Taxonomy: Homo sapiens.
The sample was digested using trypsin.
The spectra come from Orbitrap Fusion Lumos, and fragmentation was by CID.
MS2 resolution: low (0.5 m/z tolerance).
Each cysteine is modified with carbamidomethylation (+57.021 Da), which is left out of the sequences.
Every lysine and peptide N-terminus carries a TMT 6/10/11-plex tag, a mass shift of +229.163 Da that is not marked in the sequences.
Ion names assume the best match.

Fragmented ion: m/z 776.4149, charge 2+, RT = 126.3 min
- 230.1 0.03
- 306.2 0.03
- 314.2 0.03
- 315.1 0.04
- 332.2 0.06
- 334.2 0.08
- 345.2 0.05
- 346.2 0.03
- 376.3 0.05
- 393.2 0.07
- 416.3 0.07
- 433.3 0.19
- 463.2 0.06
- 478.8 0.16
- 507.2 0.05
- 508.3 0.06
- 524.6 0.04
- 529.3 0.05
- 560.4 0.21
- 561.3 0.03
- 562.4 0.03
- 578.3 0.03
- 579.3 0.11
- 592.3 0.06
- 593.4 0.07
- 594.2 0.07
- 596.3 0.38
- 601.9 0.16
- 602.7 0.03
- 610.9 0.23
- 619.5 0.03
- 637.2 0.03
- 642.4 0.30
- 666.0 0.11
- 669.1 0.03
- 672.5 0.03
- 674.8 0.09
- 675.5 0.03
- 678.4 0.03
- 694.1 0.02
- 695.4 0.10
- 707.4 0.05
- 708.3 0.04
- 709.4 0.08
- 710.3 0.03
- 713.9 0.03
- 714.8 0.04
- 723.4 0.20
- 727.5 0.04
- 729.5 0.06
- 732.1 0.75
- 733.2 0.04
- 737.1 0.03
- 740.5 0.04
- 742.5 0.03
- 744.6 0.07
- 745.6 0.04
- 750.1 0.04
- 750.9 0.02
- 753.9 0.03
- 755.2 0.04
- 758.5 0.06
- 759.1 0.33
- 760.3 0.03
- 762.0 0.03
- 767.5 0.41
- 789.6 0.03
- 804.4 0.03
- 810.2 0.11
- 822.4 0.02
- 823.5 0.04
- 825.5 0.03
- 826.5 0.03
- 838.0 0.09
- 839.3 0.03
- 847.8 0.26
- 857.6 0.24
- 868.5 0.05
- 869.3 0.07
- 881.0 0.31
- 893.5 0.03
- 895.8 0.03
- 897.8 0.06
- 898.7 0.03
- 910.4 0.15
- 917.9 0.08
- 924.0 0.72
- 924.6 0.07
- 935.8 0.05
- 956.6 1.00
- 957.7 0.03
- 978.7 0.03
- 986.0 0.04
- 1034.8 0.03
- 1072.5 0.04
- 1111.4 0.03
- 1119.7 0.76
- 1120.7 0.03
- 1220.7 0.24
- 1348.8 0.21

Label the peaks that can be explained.
332.2 y3 +QNA | 433.3 y4 +T | 596.3 y5 +Y | 695.4 y6 +V | 823.5 y7 +Q | 910.4 y8 +S | 529.3 b3 +IAD | 642.4 b4 +I | 729.5 b5 +S | 857.6 b6 +Q | 956.6 b7 +V | 1119.7 b8 +Y | 1220.7 b9 +T | 1348.8 b10 +Q | 314.2 y3-H2O | 416.3 y4-NH3 | 578.3 y5-H2O | 579.3 y5-NH3 | 678.4 y6-NH3 | 893.5 y8-NH3 | 767.5 parent-H2O++ | 957.7 b7 13C | 1120.7 b8 13C

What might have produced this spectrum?
1. IADISQVYTQNA [0.99]

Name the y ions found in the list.
y3, y4, y5, y6, y7 and y8.

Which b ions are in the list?
b3, b4, b5, b6, b7, b8, b9 and b10.

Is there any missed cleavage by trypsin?
No missed sites.